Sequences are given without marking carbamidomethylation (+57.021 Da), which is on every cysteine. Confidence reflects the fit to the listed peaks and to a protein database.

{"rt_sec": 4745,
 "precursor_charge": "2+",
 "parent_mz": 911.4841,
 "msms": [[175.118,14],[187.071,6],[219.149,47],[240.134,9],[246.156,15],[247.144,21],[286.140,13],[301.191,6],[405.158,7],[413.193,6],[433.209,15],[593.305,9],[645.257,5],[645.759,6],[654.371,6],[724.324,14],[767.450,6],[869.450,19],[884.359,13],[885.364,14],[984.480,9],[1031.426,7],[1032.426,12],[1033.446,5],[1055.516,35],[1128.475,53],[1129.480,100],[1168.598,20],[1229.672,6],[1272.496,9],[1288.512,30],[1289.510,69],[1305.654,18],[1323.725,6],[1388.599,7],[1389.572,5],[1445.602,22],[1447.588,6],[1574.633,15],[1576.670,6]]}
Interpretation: KLFQHIADYLPSYAR (99%)
Modified residues: none; Chemical formula: C86H128N22O22; Precursor mass error: -2.0 ppm; Share of listed intensity explained: 24%; Bonds covered: 8 of 14; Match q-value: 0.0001; Taxon: Homo sapiens; Neutral mass: 1820.954 Da
Assignments:
| m/z | ion |
|---|---|
| 175.118 | y1 |
| 246.156 | y2 |
| 593.305 | y5 |
| 869.450 | y7 |
| 984.480 | y8 |
| 1055.516 | y9 |
| 1168.598 | y10 |
| 1305.654 | y11 |
| 654.371 | b5 |
| 767.450 | b6 |
| 1229.672 | b10 |
| 413.193 | int FQH |

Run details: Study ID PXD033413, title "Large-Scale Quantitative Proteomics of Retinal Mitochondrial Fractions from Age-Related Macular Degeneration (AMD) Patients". Biological source: Homo sapiens. Sample conditions: material: retinal pigment epithelium, organelle-enriched fraction; clinical group: no AMD (Minnesota Grading System stage 1). The proteins underwent trypsin digestion. MS instrument: Orbitrap Fusion Lumos.